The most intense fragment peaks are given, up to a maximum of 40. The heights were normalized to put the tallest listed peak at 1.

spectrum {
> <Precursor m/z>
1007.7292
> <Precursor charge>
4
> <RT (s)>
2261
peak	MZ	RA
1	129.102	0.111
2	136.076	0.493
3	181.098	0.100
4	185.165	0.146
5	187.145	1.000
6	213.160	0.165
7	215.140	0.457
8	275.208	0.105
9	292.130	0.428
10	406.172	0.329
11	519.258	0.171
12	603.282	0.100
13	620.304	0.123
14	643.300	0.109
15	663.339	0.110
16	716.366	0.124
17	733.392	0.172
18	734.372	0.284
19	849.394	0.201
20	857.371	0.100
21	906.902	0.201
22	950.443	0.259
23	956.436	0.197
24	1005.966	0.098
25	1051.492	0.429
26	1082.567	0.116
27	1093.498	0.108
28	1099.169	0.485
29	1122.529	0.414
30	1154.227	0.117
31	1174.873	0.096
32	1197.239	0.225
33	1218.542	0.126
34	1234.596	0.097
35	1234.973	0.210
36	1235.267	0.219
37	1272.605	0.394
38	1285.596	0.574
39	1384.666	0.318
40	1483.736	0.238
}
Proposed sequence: TIYQNLPESSRDGIFNNDYSMVVVYATTDAGTDDKK - 90%
Mods: none; Elemental formula: C174H267N45O63S; Calculated monoisotopic mass: 4026.8793 Da; Mass error: +2.1 ppm; Bonds covered: 14 of 35; Protein: SSD domain-containing protein (MMP1022, Q6LYG9); Protein positions: 139-174
Annotation:
ion	m/z
y1-H2O	129.10
Imm-Y	136.08
a2	187.15
b2	215.14
y2	275.21
internal YQ	292.13
internal YQN	406.17
internal IYQN	519.26
b5-NH3	603.28
b5	620.30
y12++	643.30
y6	663.34
b6-NH3	716.37
b6	733.39
y7	734.37
y8	849.39
y9	950.44
y10	1051.49
y30+++	1099.17
y11	1122.53
y32+++	1174.87
y22-H2O++	1218.54
b11-NH3	1272.61
y12	1285.60
y13	1384.67
y14	1483.74

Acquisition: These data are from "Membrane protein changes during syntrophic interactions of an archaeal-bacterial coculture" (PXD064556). The study covers Nitratidesulfovibrio vulgaris str. Hildenborough and Methanococcus maripaludis S2. Conditions of this sample: treatment: monoculture; material: whole cells; medium: CCMA medium, anaerobic, 37 °C; time: stationary phase. Digestion was done with trypsin. Spectra from Orbitrap Exploris 480, fragmentation method HCD.